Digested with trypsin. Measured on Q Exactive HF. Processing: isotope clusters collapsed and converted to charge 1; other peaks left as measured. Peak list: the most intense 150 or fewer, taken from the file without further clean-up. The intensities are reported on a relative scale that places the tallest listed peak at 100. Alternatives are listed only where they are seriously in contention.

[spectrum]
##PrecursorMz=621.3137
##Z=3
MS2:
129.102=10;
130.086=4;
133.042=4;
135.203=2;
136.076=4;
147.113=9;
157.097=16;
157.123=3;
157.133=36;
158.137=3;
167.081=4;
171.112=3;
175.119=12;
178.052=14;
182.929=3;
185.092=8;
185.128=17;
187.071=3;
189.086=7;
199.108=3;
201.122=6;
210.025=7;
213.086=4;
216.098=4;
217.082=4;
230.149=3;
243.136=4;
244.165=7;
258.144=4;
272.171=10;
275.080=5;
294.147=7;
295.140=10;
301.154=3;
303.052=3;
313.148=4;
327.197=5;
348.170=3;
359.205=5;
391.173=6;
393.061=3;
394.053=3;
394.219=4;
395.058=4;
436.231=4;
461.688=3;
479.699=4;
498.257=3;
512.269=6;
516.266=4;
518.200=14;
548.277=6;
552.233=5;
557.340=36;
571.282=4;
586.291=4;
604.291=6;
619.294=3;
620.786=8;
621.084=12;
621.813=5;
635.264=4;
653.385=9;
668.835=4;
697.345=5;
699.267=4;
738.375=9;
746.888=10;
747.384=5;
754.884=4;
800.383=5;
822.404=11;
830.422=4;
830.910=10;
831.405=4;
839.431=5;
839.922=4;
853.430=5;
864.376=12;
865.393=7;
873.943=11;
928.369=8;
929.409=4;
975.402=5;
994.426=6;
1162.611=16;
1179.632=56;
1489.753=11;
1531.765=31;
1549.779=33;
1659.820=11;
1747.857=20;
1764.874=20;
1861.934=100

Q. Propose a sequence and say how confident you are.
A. PSQGPTDGSRPEPQRPR
Reliability: near certain

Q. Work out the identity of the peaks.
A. a2 157.10, b2-H2O 167.08, y1 175.12, b2 185.09, y2 272.17, b3-H2O 295.14, b3 313.15, y5²⁺ 327.20, y5 653.39, y13-NH3²⁺ 738.38, y13²⁺ 746.89, y13²⁺+i 747.38, y15-H2O²⁺ 830.42, y15-NH3²⁺ 830.91, y15-NH3²⁺+i 831.41, y15²⁺ 839.43, y16-H2O²⁺ 873.94, y10-NH3 1162.61, y10 1179.63, y14-H2O 1531.77, y14 1549.78, y15-H2O 1659.82, y16-NH3 1747.86, y16 1764.87, precursor 1861.93

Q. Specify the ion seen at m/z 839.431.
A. The signal at m/z 839.431 is annotated y15²⁺: the last 15 residues (QGPTDGSRPEPQRPR), charge 2+.

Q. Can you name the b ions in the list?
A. b2 and b3.

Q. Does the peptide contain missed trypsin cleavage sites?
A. Missed sites: 0.

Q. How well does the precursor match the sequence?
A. The theoretical m/z is 621.3136, which gives an error of +0.1 ppm.